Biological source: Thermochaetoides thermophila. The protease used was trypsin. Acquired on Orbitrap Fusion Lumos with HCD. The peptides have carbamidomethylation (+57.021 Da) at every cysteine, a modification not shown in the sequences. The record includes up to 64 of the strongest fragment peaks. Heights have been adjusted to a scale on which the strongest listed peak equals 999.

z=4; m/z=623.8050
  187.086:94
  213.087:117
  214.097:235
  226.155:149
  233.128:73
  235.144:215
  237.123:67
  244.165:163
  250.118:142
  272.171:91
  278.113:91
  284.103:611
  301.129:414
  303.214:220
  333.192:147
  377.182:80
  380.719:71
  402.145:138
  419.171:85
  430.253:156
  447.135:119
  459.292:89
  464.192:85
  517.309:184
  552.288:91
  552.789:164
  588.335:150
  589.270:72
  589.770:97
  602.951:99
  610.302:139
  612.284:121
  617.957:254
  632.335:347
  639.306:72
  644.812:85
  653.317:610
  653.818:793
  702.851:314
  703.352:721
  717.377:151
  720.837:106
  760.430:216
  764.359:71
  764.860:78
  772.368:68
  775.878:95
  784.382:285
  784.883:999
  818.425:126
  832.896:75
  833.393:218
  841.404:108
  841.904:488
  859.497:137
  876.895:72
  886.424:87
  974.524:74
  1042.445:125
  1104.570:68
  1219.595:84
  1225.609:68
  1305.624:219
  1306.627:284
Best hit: KTYFDDGSQPKPYFTEESKPK (good)
Modifications: none; Elemental formula: C114H166N26O37; Monoisotopic mass: 2491.1907 Da; Error: +0.1 ppm; Explained intensity: 10%; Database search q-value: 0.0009; Protein match: Uncharacterized protein (CTHT_0001160, G0RYZ9); Location: 48-68; Order taken from the database: K1-Q9, P10-K11, P12-Y13, S18-K19, P20-K21
Matched peaks:
244.165 y(2)
717.377 y(6)
588.335 y(5)
226.155 y(2)-H2O
818.425 y(7)
1042.445 b(9)
459.292 y(4)
764.860 b(13)^2 M+1
764.359 b(13)^2
1225.609 y(10)